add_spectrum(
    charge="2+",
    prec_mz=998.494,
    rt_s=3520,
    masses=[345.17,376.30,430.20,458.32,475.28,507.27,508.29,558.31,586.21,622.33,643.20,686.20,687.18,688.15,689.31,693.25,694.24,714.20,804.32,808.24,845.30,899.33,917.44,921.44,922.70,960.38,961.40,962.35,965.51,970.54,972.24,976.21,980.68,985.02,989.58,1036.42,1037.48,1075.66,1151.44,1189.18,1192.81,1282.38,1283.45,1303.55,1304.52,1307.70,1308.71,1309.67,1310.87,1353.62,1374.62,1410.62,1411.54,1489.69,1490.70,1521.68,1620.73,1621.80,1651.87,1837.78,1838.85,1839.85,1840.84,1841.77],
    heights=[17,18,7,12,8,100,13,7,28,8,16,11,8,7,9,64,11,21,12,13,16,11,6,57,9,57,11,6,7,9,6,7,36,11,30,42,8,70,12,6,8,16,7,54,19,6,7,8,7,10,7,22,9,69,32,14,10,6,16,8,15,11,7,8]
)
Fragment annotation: 376.30 is y1; 507.27 is y2; 622.33 is y3; 693.25 is y4; 808.24 is y5; 921.44 is y6; 1036.42 is y7; 1151.44 is y8; 1282.38 is y9; 1353.62 is y10; 1410.62 is y11; 1651.87 is y13; 345.17 is b1; 458.32 is b2; 586.21 is b3; 643.20 is b4; 714.20 is b5; 845.30 is b6; 960.38 is b7; 1075.66 is b8; 1303.55 is b10; 1374.62 is b11; 1489.69 is b12; 1620.73 is b13; 1521.68 is y12-NH3; 430.20 is a2; 558.31 is a3; 686.20 is a5; 989.58 is prec-H2O(2+); 508.29 is y2 iso1; 694.24 is y4 iso1; 961.40 is b7 iso1; 1037.48 is y7 iso1; 1283.45 is y9 iso1; 1304.52 is b10 iso1; 1411.54 is y11 iso1; 1490.70 is b12 iso1; 1621.80 is b13 iso1
Best candidate: [TMT6plex]-DLQGAMDDLDADMK[TMT6plex]
How sure: very high
Intensity explained: 79%
Bonds covered: 13 of 13
Species: Homo sapiens
Observed mass: 1994.973 Da

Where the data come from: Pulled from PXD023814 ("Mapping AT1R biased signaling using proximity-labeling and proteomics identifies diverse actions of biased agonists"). The sample derives from Homo sapiens. Sample details: material: cells (streptavidin-enriched proximity-labeled proteins); genotype: doxycycline-inducible AT1R-APEX overexpression; extract: biotin-streptavidin enrichment; method: TMT multiplexed labeling, Orbitrap. Protein digestion was performed with trypsin. Frag. method: CID. Fragment masses are of low resolution, good to about 0.5 m/z.